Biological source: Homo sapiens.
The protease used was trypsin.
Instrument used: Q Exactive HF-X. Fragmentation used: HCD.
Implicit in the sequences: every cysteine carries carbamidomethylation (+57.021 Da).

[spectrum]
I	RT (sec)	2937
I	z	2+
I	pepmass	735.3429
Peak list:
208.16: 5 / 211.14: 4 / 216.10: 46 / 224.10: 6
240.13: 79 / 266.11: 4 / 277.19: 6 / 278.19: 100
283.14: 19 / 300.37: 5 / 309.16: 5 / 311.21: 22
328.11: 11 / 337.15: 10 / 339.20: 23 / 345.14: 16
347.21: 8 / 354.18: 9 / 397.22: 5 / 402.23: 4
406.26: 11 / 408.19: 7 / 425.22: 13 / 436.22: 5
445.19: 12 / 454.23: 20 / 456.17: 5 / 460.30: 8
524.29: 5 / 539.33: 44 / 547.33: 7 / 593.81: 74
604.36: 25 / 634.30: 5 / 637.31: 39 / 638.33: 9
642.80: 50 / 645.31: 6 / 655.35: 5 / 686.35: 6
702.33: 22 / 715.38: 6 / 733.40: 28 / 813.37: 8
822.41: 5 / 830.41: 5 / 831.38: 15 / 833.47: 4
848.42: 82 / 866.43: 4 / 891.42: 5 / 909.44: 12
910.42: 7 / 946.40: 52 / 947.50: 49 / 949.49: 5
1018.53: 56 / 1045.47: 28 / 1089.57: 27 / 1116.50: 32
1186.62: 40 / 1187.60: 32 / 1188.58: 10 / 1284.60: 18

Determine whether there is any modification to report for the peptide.
Yes, it bears phosphorylation on S12 and a heavy SILAC label on R14.

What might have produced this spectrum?
NAPAAVDEGSIS(+79.97)PR(+6.02) (prob. 99%)

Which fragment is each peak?
278.19: y2, 848.42: y8-H3PO4, 240.13: int(APA), 593.81: y12-H3PO4++, 1018.53: y10-H3PO4, 946.40: y8, 642.80: y12++, 1186.62: y12-H3PO4, 1116.50: y10, 733.40: y7-H3PO4, 1045.47: y9, 1089.57: y11-H3PO4, 604.36: y6-H3PO4, 339.20: int(PAAV), 702.33: y6, 454.23: int(PAAVD), 283.14: b3, 1284.60: y12, 425.22: b5, 445.19: y3, 337.15: b4-NH3, 354.18: b4, 813.37: y7-H2O, 460.30: y4-H3PO4, 347.21: y3-H3PO4, 408.19: b5-NH3, 547.33: y5-H3PO4, 686.35: precursor-H3PO4++, 645.31: y5, 397.22: a5, 266.11: b3-NH3

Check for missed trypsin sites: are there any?
There are none.